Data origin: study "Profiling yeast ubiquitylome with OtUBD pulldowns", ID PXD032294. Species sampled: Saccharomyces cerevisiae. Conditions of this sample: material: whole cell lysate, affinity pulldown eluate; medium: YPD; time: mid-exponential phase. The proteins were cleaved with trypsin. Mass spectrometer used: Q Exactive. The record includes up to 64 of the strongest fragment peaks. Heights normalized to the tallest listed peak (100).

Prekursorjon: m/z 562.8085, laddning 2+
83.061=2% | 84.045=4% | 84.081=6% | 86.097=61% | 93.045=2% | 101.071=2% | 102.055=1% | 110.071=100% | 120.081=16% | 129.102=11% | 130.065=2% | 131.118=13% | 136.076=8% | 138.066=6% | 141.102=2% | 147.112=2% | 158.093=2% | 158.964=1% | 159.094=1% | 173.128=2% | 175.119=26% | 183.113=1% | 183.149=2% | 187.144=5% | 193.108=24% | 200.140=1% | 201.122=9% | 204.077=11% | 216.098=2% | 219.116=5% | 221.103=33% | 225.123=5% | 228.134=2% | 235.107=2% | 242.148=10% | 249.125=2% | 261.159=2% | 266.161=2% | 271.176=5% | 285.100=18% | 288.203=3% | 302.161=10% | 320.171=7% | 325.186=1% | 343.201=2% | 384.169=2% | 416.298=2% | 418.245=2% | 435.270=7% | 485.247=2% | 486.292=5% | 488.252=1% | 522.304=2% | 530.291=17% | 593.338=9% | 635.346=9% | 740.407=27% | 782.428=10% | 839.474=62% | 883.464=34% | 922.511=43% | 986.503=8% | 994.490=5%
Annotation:
175.119	y1 +R
288.203	y2 +L
435.270	y3 +F
635.346	y5 +AE
782.428	y6 +F
883.464	y7 +T
242.148	b2 +LQ
343.201	b3 +T
158.093	y1-NH3
271.176	y2-NH3
418.245	y3-NH3
994.490	y8-NH3
225.123	b2-NH3
325.186	b3-H2O
84.045	imm E-H2O
86.097	imm L/I
101.071	imm Q
102.055	imm E
120.081	imm F
Hits:
1) LQTFAEFLR	0.99
Modifications: none
Calculated mass: 1123.6026 Da
Precursor mass error: -0.1 ppm
Bonds covered: 6 of 8
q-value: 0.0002
Protein match: Probable transcription factor TDA9 (TDA9, Q04545)
Residues the ladder does not order: L1-Q2, A5-E6